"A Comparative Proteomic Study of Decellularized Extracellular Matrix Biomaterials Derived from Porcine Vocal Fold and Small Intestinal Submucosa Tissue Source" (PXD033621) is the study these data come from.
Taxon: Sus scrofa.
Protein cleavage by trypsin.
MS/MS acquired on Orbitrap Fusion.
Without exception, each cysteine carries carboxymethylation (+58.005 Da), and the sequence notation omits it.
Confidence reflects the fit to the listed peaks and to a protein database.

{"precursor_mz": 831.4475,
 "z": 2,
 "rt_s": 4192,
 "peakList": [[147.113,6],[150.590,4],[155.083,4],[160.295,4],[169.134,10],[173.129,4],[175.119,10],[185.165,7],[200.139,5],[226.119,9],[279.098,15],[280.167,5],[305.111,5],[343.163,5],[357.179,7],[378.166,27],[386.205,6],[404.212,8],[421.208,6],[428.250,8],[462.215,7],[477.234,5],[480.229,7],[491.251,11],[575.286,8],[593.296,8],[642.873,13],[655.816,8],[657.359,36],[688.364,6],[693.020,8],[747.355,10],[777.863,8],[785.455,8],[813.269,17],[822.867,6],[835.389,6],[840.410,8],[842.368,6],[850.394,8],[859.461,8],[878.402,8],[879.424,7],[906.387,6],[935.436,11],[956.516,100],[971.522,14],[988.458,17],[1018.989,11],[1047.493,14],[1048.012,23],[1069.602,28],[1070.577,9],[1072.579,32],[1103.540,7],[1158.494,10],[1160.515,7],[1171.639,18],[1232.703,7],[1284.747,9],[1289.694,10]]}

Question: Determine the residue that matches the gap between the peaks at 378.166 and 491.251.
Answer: Difference 113.085, in line with leucine or isoleucine (L/I) (residue mass 113.084).

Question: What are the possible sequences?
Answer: DYVIVTWKPPNTTK
Reliability: 0.99
Other possibilities: none in contention

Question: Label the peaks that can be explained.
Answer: 147.113 y1, 279.098 b2, 378.166 b3, 491.251 b4, 642.873 y11²⁺, 657.359 y6, 785.455 y7, 971.522 y8, 1072.579 y9, 1171.639 y10, 1284.747 y11

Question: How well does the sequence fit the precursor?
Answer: Calculated m/z 831.4485 implies an error of -1.2 ppm.

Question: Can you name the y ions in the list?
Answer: y1, y6, y7, y8, y9, y10 and y11.